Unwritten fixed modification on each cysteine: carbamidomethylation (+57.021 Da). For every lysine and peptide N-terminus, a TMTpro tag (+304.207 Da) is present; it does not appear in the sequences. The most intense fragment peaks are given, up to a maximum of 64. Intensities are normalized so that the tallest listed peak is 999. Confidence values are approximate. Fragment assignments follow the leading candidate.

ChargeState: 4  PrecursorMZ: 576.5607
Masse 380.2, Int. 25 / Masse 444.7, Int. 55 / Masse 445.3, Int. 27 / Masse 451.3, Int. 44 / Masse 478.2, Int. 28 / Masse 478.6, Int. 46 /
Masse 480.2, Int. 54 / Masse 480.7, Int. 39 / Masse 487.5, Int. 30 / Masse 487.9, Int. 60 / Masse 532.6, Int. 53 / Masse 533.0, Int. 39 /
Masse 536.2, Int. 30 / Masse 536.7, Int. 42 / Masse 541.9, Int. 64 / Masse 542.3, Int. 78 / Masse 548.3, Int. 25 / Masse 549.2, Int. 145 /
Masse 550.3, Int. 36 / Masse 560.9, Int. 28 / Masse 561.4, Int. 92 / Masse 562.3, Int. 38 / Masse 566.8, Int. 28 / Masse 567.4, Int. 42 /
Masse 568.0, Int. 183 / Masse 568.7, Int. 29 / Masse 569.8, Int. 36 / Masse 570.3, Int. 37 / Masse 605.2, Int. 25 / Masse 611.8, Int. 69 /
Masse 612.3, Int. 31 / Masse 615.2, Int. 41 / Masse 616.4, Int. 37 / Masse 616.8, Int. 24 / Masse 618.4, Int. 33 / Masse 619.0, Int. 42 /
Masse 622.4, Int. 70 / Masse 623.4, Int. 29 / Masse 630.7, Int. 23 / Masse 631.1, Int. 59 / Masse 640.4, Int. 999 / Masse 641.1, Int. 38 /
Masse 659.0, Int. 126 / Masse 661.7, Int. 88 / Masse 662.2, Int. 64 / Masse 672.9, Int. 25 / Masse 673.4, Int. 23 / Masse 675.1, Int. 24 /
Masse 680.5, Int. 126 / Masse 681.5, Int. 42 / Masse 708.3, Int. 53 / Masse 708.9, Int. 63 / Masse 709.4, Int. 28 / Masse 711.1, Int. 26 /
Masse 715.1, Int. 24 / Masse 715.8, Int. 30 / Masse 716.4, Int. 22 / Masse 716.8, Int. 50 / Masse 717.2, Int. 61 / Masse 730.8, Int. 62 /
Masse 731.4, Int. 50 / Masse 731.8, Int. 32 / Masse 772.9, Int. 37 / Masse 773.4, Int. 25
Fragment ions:
- y1 +K, 451.3
- y3 +TQ, 680.5
- b3 +SVM, 622.4
- y2-H2O or y11^3, 561.4
- b3 iso1, 623.4
- y3 iso1, 681.5
Putative peptide: SVMHEALHNHYTQK
Probability correct: 99%
Modifications: only the fixed ones
Molecular formula: C89[13C]14H161N25[15N]4O28S
Calculated mass: 2302.2138 Da
Precursor mass error: -0.0 ppm
Bonds covered: 3 of 13
Measured neutral mass: 2302.214 Da
Peptide ends: one end was not made by the enzyme

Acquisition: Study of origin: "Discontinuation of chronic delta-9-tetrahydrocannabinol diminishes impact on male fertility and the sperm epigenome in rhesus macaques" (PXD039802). Sample origin: Macaca mulatta. Experimental condition: run type: fraction series; material: seminal fluid; mixed conditions: pre-THC, moderate THC, heavy THC and post-discontinuation samples plus pooled reference. Digestion: trypsin. Spectra were acquired on Orbitrap Fusion. The fragment scans are low resolution (about ±0.5 m/z).